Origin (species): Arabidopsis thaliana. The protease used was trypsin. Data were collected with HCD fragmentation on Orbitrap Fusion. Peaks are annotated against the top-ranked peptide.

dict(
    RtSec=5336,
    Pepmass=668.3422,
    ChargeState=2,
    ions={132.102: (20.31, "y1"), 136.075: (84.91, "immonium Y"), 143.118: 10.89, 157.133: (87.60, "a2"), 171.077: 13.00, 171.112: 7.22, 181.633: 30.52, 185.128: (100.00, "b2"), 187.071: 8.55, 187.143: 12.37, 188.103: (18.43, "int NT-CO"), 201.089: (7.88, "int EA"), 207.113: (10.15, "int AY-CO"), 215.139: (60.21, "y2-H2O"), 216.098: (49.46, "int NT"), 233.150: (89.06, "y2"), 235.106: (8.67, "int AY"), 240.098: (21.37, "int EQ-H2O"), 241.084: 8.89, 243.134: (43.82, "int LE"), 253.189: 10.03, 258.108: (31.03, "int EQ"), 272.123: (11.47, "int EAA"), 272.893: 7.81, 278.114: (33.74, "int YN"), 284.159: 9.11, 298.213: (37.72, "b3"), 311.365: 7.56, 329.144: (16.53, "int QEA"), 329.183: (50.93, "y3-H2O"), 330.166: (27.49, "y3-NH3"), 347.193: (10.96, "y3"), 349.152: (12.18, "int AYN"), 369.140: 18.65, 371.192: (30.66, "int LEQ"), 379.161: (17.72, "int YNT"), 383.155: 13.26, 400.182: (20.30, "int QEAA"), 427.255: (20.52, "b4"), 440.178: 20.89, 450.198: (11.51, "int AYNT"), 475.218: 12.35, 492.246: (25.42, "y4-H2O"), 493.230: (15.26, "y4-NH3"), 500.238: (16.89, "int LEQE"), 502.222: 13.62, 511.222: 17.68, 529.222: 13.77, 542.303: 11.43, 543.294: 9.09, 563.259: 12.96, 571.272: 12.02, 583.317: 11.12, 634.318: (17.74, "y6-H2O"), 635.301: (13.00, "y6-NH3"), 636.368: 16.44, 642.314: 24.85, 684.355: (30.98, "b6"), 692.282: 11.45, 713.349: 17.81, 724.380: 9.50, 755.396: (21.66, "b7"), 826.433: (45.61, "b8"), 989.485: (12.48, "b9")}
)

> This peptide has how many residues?
Number of residues: 12.

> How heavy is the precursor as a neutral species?
1334.670 Da, found by subtracting 1.00728 from the m/z and multiplying the difference by 2.

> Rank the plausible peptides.
ALLEQEAAYNTL
Confidence: 99%

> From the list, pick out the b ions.
b2, b3, b4, b6, b7, b8 and b9.

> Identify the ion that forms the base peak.
The annotation at m/z 185.128 is b2, which stands for the first 2 residues (AL), charge 1+.

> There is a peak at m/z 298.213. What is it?
m/z 298.213 corresponds to b3, i.e. the first 3 residues (ALL), charge 1+.

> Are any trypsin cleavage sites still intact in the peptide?
None present.